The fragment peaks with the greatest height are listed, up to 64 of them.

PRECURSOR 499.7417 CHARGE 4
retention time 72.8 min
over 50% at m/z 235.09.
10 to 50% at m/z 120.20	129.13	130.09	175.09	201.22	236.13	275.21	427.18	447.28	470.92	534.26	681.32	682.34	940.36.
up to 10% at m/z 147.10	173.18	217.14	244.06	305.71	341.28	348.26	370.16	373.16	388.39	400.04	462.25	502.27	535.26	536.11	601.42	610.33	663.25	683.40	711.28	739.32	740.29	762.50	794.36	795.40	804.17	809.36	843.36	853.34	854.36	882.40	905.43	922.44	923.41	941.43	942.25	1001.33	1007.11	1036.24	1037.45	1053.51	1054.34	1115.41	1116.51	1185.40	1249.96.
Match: DFPLHFDENSLFSGDKK (almost certain)
Modified residues: none; Calculated monoisotopic mass: 1994.9374 Da; Intensity explained: 57%; Bond coverage: 10 of 16; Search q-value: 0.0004
What each peak is:
| m/z | ion |
|---|---|
| 147.10 | y1 |
| 275.21 | y2 |
| 447.28 | y4 |
| 534.26 | y5 |
| 681.32 | y6 |
| 341.28 | y6²⁺ |
| 794.36 | y7 |
| 762.50 | y13²⁺ |
| 610.33 | b5 |
| 305.71 | b5²⁺ |
| 1001.33 | b8 |
| 1115.41 | b9 |
| 129.13 | y1-H2O |
| 373.16 | y3-NH3 |
| 663.25 | y6-H2O |
| 739.32 | b6-H2O |
| 235.09 | a2 |
| 120.20 | imm F |
| 535.26 | y5 M+1 |
| 682.34 | y6 M+1 |
| 795.40 | y7 M+1 |

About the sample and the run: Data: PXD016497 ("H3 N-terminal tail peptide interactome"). The material is from Xenopus laevis. The sample: material: egg extract; extract: biotinylated H3.3 N-terminal tail peptide pull-down, streptavidin beads. Peptides were produced with trypsin as the protease. Precursors were fragmented using HCD; instrument: Orbitrap Fusion. MS2 resolution: low (0.5 m/z tolerance).